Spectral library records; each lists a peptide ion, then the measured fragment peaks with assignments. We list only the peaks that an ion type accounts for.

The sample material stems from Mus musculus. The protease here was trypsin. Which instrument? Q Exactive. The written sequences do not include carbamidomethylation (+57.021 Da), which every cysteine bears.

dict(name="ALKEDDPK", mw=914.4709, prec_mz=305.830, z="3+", msms=[(101.108,6,"Imm-K"),(102.055,2,"Imm-E"),(129.102,85,"y1-H2O"),(130.086,13,"y1-NH3"),(147.113,30,"y1"),(157.133,31,"a2"),(185.128,5,"b2"),(226.155,17,"y2-H2O"),(227.139,2,"y2-NH3"),(240.134,3,"int(KE-H2O)"),(242.186,7,"int(LK)"),(244.165,100,"y2"),(258.145,2,"int(KE)"),(342.093,2,"int(EDD-H2O)"),(353.219,2,"int(LKE-H2O)"),(355.162,2,"int(KED-H2O)"),(360.104,2,"int(EDD)"),(371.230,3,"int(LKE)"),(373.172,5,"int(KED)"),(442.265,1,"b4"),(486.257,3,"int(LKED)"),(488.199,29,"int(KEDD)"),(529.297,2,"a5"),(557.293,3,"b5"),(585.254,2,"y5-H2O"),(603.262,7,"y5"),(731.357,2,"y6")])
Estimated confidence: secure

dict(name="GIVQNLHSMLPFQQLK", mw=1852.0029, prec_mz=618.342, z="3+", msms=[(101.071,6,"Imm-Q"),(104.053,4,"Imm-M"),(110.072,9,"Imm-H"),(120.081,9,"Imm-F"),(129.102,7,"y1-H2O"),(130.086,5,"y1-NH3"),(143.118,100,"a2"),(147.113,10,"y1"),(171.113,33,"b2"),(217.134,4,"int(PF-CO)"),(225.099,4,"int(HS)"),(228.134,11,"int(VQ)"),(243.109,4,"int(QN)"),(245.129,3,"int(PF)"),(251.150,3,"int(LH)"),(257.124,3,"int(QQ)"),(260.197,6,"y2"),(270.181,5,"b3"),(342.177,8,"int(VQN)"),(370.246,3,"y3-H2O"),(371.228,4,"y3-NH3"),(373.187,9,"int(PFQ)"),(380.721,18,"y6^2"),(388.255,6,"y3"),(499.288,4,"y4-NH3"),(501.245,8,"int(PFQQ)"),(516.315,6,"y4"),(614.329,6,"int(PFQQL)"),(614.829,6,"y10^2"),(615.330,7,"y10^2+i"),(663.384,9,"y5"),(728.396,7,"y12^2"),(743.414,3,"y6-NH3"),(760.435,55,"y6"),(783.417,7,"y13-H2O^2"),(783.912,17,"y13-NH3^2"),(792.414,8,"y13^2"),(833.449,6,"y14-NH3^2"),(841.955,20,"y14^2"),(842.457,25,"y14^2+i"),(873.517,7,"y7"),(962.485,3,"b9-H2O"),(980.498,7,"b9"),(1004.560,5,"y8"),(1091.591,13,"y9"),(1093.584,6,"b10"),(1228.651,6,"y10")])
Estimated confidence: secure